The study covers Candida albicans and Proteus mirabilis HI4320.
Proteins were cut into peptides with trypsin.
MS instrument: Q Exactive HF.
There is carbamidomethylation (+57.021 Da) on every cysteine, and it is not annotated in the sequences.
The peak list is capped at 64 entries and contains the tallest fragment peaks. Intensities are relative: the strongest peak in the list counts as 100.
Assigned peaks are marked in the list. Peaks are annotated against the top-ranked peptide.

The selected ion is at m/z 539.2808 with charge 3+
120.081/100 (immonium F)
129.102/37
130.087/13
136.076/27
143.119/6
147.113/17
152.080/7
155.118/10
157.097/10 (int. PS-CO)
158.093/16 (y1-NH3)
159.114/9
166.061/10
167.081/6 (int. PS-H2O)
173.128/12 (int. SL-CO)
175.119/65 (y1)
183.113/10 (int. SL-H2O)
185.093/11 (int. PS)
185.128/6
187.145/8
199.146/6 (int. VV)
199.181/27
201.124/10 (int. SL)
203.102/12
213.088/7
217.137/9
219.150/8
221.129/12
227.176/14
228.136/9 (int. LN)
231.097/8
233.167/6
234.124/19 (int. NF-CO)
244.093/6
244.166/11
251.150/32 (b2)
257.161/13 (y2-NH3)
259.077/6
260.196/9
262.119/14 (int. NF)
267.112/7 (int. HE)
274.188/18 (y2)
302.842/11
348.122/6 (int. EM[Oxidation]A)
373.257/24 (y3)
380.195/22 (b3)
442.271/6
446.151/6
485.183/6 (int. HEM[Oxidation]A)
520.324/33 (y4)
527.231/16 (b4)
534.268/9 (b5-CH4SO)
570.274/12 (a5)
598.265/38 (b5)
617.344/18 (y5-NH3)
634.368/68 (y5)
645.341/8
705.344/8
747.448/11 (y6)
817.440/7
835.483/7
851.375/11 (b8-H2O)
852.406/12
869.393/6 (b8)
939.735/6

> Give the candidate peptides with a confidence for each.
LHEM[Oxidation]APSSLNFVVR
Confidence: 0.99
Other contenders: -

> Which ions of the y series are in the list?
y1, y2, y3, y4, y5 and y6.

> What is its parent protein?
Small-conductance mechanosensitive channel (PMI2038, B4F0Y1, Proteus mirabilis), residues 223 to 236.

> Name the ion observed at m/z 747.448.
For m/z 747.448, the assignment is y6: the last 6 residues (LNFVVR), charge 1+.

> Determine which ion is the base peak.
m/z 120.081 = immonium F; the immonium ion of phenylalanine.